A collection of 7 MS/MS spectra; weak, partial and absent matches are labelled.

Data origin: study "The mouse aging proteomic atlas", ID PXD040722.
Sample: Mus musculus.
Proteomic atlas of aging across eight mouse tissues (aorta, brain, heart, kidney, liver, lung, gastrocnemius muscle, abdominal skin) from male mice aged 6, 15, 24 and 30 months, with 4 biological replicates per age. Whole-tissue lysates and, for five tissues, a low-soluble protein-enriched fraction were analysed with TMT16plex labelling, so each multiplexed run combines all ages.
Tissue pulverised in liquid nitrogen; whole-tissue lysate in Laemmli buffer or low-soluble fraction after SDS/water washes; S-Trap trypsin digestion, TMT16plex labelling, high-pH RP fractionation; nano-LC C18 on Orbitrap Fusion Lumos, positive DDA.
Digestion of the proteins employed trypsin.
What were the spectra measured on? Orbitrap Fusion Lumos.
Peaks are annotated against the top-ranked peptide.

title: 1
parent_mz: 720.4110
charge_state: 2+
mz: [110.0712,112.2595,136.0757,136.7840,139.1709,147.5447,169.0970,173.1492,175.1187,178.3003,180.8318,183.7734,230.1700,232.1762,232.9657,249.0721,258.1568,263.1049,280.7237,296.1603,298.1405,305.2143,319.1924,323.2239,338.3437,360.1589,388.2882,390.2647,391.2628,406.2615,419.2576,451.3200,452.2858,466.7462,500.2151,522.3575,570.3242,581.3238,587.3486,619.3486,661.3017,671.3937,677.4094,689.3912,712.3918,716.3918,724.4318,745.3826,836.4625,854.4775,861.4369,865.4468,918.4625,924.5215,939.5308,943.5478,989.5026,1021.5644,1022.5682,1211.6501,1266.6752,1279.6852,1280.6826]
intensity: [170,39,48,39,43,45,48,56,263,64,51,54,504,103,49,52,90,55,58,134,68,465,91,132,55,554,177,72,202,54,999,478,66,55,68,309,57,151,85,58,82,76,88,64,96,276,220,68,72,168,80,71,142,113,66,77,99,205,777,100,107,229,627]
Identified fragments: 451.32 (y1 +K[TMTpro]); 522.36 (y2 +A); 724.43 (y3 +W[Oxidation]); 1021.56 (y6 +PAE); 419.26 (b1 +[TMTpro]-N); 587.35 (b3 +PA); 716.39 (b4 +E); 918.46 (b5 +W[Oxidation]); 989.50 (b6 +A); 570.32 (b3-NH3); 391.26 (a1); 298.14 (internal-PAE); 500.22 (internal-PAEW[Oxidation]); 305.21 (tag ion)
Best candidate: [TMTpro]-NPAEW[Oxidation]AK[TMTpro]
Confidence: 0.90
Mods: a TMTpro tag on the N-terminus, oxidation on W5 and a TMTpro tag on K7
Precursor mass error: +0.6 ppm

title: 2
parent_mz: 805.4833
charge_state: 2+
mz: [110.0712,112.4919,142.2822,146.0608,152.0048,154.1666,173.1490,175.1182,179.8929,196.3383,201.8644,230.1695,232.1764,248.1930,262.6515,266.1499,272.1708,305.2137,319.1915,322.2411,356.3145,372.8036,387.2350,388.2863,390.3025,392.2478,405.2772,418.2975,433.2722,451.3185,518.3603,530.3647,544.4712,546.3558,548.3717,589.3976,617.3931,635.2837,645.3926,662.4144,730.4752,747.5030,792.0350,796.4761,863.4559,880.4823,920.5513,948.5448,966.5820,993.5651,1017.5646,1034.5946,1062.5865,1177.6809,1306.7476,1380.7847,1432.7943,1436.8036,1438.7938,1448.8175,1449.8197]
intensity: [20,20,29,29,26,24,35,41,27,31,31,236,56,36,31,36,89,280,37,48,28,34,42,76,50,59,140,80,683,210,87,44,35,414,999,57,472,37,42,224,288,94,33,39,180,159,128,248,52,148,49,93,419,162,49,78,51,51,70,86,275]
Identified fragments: 451.32 (y1 +K[TMTpro]); 548.37 (y2 +P); 662.41 (y3 +N); 880.48 (y4 +W[Dioxidation]); 993.57 (y5 +L); 1177.68 (y7 +LA); 433.27 (b1 +[TMTpro]-Q); 546.36 (b2 +L); 617.39 (b3 +A); 730.48 (b4 +L); 948.54 (b5 +W[Dioxidation]); 1062.59 (b6 +N); 530.36 (y2-H2O); 645.39 (y3-NH3); 863.46 (y4-NH3); 405.28 (a1); 518.36 (a2); 589.40 (a3); 920.55 (a5); 1034.59 (a6); 796.48 (precursor-H2O++); 305.21 (tag ion)
Best candidate: [TMTpro]-QLALW[Dioxidation]NPK[TMTpro]
Confidence: 0.90
Mods: a TMTpro tag on the N-terminus, dioxidation on W5 and a TMTpro tag on K8
Precursor mass error: +2.2 ppm
From protein: Coronin-1C (Coro1c, Q9WUM4)
Taxon: Mus musculus

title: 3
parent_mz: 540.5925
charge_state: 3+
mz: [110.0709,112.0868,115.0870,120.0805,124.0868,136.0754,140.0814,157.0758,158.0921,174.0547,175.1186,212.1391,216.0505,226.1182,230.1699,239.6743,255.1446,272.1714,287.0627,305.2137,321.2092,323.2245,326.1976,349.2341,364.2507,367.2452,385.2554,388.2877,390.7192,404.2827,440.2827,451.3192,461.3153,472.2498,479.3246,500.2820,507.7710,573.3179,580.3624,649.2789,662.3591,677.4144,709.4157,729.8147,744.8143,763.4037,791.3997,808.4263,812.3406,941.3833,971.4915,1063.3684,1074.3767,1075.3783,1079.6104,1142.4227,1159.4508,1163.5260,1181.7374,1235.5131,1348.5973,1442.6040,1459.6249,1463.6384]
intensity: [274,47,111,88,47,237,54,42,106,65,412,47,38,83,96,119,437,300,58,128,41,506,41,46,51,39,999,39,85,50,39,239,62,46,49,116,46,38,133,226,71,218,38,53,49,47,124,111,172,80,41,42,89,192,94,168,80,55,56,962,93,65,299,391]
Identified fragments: 175.12 (y1 +R); 272.17 (y2 +P); 385.26 (y3 +I); 500.28 (y4 +D); 649.28 (y5 +C[+45.9877]); 812.34 (y6 +Y); 941.38 (y7 +E); 1159.45 (y8 +W[+31.9898]); 461.32 (b1 +[+304.2071]-R); 808.43 (b3 +W[+31.9898]E); 971.49 (b4 +Y); 1235.51 (b6 +C[+45.9877]D); 1348.60 (b7 +I); 158.09 (y1-NH3); 255.14 (y2-NH3); 367.25 (y3-H2O); 1142.42 (y8-NH3); 662.36 (b2-NH3); 791.40 (b3-NH3); 112.09 (Imm-R-NH3); 136.08 (Imm-Y); 305.21 (tag ion)
Best candidate: [+304.2071]-RW[+31.9898]EYC[+45.9877]DIPR
Confidence: 0.40

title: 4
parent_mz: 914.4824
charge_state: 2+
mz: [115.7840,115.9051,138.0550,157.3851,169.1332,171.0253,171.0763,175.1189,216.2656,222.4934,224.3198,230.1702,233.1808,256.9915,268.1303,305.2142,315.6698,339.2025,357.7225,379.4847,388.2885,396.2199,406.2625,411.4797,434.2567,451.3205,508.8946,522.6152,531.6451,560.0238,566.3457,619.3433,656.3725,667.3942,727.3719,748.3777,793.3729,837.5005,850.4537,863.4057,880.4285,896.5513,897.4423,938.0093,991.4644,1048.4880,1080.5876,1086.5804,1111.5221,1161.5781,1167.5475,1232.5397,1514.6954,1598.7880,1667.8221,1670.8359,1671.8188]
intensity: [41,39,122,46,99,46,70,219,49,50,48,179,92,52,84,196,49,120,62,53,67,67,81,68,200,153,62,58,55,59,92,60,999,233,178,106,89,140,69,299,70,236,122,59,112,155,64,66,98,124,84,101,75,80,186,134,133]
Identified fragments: 566.35 (y2 +K[TMTpro]D); 667.39 (y3 +T); 837.50 (y5 +GL); 1080.59 (y7 +DQ); 434.26 (b1 +[TMTpro]-E); 619.34 (b3 +GQ); 748.38 (b4 +E); 863.41 (b5 +D); 991.46 (b6 +Q); 1048.49 (b7 +G); 1161.58 (b8 +L); 406.26 (a1); 305.21 (tag ion)
Best candidate: [TMTpro]-EGQEDQGLTK[TMTpro]D
Confidence: 0.99
Mods: a TMTpro tag on the N-terminus and a TMTpro tag on K10
Precursor mass error: -0.3 ppm
Termini: one end was not made by the enzyme

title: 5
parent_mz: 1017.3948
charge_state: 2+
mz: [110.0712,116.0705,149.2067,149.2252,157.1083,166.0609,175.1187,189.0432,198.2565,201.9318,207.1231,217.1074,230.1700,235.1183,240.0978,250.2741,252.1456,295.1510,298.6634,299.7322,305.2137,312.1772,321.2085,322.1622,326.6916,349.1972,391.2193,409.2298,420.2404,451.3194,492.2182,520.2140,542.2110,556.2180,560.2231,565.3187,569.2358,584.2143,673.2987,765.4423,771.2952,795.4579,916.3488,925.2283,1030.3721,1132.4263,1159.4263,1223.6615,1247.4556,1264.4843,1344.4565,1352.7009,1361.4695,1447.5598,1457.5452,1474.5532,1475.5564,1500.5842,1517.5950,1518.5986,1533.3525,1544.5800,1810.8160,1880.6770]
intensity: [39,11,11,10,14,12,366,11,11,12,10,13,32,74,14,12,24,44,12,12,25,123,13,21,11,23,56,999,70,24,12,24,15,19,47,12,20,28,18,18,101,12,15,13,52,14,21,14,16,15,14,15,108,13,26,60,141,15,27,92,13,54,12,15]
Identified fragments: 175.12 (y1 +R); 312.18 (y2 +H); 409.23 (y3 +P); 420.24 (b1 +[+304.2071]-D); 569.24 (b2 +C[+45.9877]); 771.30 (b4 +SD); 1030.37 (b7 +GSD); 1159.43 (b8 +E); 1361.47 (b10 +SD); 1474.55 (b11 +L); 157.11 (y1-H2O); 295.15 (y2-NH3); 391.22 (y3-H2O); 207.12 (internal-PH-CO); 235.12 (internal-PH); 110.07 (Imm-H); 305.21 (tag ion); 1475.56 (b11 13C)
Best candidate: [+304.2071]-DC[+45.9877]SDGSDESDLC[+45.9877]PHR selected as M+2
Confidence: 0.70

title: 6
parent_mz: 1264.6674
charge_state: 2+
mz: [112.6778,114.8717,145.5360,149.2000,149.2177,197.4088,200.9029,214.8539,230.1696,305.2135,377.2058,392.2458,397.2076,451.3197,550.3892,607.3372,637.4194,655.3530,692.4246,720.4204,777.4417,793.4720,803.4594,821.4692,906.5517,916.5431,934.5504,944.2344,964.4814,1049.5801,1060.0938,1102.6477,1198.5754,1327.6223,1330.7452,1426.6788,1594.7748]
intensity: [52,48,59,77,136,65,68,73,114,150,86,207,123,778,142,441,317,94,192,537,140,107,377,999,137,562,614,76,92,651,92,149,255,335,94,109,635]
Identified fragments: 451.32 (y1 +K[+304.2071]); 550.39 (y2 +V); 637.42 (y3 +S); 1049.58 (y7); 1198.58 (y8 +C[+45.9877]); 1327.62 (y9 +E); 1426.68 (y10 +V); 1594.77 (y12 +PA); 392.25 (b1 +[+304.2071]-S); 607.34 (b3 +SQ); 720.42 (b4 +L); 821.47 (b5 +T); 934.55 (b6 +L); 1102.65 (b8 +PA); 1330.75 (b10 +VE); 803.46 (b5-H2O); 916.54 (b6-H2O); 692.42 (a4); 793.47 (a5); 906.55 (a6); 397.21 (internal-PAVE); 305.21 (tag ion)
Best candidate: [+304.2071]-SSQLTLPAVEC[+45.9877]PEGESVK[+304.2071]
Confidence: 0.90

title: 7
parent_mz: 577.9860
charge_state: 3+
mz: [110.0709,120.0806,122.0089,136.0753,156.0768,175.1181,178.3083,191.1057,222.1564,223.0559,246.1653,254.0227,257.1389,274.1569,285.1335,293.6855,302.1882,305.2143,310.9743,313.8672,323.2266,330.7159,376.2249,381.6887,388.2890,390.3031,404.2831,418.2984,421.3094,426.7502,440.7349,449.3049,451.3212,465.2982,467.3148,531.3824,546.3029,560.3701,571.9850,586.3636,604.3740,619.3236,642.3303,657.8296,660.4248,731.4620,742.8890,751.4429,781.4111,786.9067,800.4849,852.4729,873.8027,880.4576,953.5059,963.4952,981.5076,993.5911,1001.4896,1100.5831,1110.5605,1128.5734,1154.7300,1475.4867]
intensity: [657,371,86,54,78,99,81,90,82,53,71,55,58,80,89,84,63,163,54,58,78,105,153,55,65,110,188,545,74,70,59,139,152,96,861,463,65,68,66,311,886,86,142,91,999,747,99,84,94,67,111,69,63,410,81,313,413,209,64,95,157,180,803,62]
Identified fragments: 451.32 (y1 +K[+304.2071]); 604.37 (y2 +H[+15.9949]); 751.44 (y3 +F); 376.22 (y3++); 426.75 (y4++ +T); 1001.49 (y5 +C[+45.9877]); 657.83 (y8++ +LEA); 418.30 (b1 +[+304.2071]-L); 531.38 (b2 +L); 660.42 (b3 +E); 731.46 (b4 +A); 880.46 (b5 +C[+45.9877]); 981.51 (b6 +T); 1128.57 (b7 +F); 586.36 (y2-H2O); 963.50 (b6-H2O); 1110.56 (b7-H2O); 390.30 (a1); 953.51 (a6); 1100.58 (a7); 571.99 (precursor-H2O+++); 110.07 (Imm-H); 120.08 (Imm-F); 305.21 (tag ion)
Best candidate: [+304.2071]-LLEAC[+45.9877]TFH[+15.9949]K[+304.2071]
Confidence: 0.40